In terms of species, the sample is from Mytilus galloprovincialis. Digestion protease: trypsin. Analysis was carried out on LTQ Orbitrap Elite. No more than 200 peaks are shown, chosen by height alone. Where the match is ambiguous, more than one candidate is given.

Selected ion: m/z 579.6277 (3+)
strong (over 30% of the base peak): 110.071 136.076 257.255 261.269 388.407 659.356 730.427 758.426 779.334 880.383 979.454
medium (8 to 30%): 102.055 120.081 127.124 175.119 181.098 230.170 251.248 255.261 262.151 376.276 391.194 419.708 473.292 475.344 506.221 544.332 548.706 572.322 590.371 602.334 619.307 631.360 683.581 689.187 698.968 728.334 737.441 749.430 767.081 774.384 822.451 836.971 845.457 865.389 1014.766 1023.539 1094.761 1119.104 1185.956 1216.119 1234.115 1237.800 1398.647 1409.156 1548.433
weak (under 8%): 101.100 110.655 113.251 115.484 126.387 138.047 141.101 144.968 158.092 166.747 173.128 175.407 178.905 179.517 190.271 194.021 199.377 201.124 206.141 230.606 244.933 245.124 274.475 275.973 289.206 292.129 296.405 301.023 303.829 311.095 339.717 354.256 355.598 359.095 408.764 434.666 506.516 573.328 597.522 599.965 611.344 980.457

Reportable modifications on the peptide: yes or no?
Yes, the following: a TMT 6/10/11-plex tag on K2 and carbamidomethylation on C8.

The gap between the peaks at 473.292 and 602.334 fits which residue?
The spacing of 129.042 matches glutamate (E), whose residue mass is 129.043.

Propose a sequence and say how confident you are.
1. DK[+229.1629]EGVVTC[+57.0215]LDESR [0.99]

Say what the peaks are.
175.119 y1+, 262.151 y2+, 391.194 y3+, 506.221 y4+, 619.307 y5+, 779.334 y6+, 880.383 y7+, 979.454 y8+, 473.292 b2+, 602.334 b3+, 659.356 b4+, 758.426 b5+, 158.092 y1-NH3+, 245.124 y2-NH3+, 631.360 a4+, 730.427 a5+, 544.332 internal K[+229.1629]EG, 102.055 imm(E), 230.170 intact tag, 127.124 reporter, 980.457 y8+ iso1